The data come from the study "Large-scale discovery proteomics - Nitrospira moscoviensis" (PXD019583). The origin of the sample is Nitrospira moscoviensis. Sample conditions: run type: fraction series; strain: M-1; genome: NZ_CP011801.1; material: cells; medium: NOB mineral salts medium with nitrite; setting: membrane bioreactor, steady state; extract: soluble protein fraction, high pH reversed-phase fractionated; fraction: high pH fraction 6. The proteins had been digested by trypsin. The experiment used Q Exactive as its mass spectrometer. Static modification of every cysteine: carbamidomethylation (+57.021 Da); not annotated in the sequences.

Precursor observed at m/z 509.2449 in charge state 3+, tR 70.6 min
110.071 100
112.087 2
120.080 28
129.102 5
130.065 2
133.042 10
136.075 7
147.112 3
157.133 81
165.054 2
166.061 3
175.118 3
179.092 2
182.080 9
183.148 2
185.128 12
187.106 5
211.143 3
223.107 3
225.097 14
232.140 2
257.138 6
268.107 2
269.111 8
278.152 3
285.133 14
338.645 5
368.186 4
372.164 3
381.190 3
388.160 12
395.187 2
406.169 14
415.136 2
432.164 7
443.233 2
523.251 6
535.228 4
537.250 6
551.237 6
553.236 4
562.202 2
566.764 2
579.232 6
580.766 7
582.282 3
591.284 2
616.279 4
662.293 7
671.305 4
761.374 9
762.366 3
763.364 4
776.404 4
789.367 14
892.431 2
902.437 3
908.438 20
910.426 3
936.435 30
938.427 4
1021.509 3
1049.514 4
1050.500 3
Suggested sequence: ALCDRFPIFHSY
Est. probability: 0.99
Mods: only the fixed ones | Formula: C71H100N18O18S | Precursor mass error: -3.6 ppm | Explained intensity: 69% | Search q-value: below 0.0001 | From protein: Serine hydroxymethyltransferase (glyA, A0A0K2G6K8) | Location: 409-420 | Precursor neutral mass: 1524.713 Da | Residues the ladder does not order: A1-L2, D4-R5, F6-I8
Explained peaks: 110.071 -> imm H, 157.133 -> a2, 120.080 -> imm F, 285.133 -> internal-FH, 406.169 -> y3, 225.097 -> internal-HS, 185.128 -> b2, 388.160 -> y3-H2O, 133.042 -> imm C(cam), 182.080 -> y1, 269.111 -> y2, 432.164 -> internal-CDR, 136.075 -> imm Y, 662.293 -> y10-H2O^2, 257.138 -> internal-FH-CO, 579.232 -> internal-CDRF, 1049.514 -> y8-NH3, 763.364 -> parent^2, 671.305 -> y10^2, 616.279 -> b5, 553.236 -> y4, 535.228 -> y4-H2O, 372.164 -> internal-FHS, 910.426 -> y7, 582.282 -> y9-H2O^2, 211.143 -> internal-PI, 591.284 -> y9^2, 892.431 -> y7-H2O, 112.087 -> imm R-NH3, 183.148 -> internal-PI-CO